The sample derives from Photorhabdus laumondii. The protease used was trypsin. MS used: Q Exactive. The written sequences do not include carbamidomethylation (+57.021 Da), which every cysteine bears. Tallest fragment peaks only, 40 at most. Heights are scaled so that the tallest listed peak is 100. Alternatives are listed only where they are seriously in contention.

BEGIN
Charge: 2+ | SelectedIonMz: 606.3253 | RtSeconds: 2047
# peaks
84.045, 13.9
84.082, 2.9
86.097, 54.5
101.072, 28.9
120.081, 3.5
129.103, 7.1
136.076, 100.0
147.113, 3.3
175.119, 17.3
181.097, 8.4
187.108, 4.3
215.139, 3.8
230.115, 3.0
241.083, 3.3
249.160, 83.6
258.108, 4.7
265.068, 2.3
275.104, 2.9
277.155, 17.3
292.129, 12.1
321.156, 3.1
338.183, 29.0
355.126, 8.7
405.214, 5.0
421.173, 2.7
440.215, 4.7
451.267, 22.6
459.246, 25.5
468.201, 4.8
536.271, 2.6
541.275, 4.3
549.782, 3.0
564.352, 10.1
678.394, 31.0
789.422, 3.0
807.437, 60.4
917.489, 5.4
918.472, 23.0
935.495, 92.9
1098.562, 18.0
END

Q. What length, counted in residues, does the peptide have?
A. Residues: 9.

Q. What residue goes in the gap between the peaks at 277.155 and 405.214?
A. The gap is 128.059, which matches glutamine (Q), residue mass 128.059.

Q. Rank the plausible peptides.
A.
1) LYQENLIYR (99%)

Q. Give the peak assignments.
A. y1 (175.12); y2 (338.18); y3 (451.27); y4 (564.35); y5 (678.39); y6 (807.44); y7 (935.50); y8 (1098.56); y8²⁺ (549.78); b2 (277.16); b3 (405.21); y2-NH3 (321.16); y6-H2O (789.42); y7-H2O (917.49); y7-NH3 (918.47); y7-H2O²⁺ (459.25); y8-NH3²⁺ (541.28); a2 (249.16); internal-QE-CO (230.12); internal-QE (258.11); internal-YQ (292.13); internal-YQE (421.17); Imm-E-H2O (84.05); Imm-L/I (86.10); Imm-Q (101.07); Imm-Y (136.08)

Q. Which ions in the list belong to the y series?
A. y1, y2, y3, y4, y5, y6, y7 and y8.

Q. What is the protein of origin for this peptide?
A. Valine--tRNA ligase (valS, Q7MZ25), residues 174 to 182.

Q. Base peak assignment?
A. m/z 136.076 corresponds to Imm-Y, i.e. the immonium ion of tyrosine.

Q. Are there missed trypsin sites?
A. Missed sites: 0.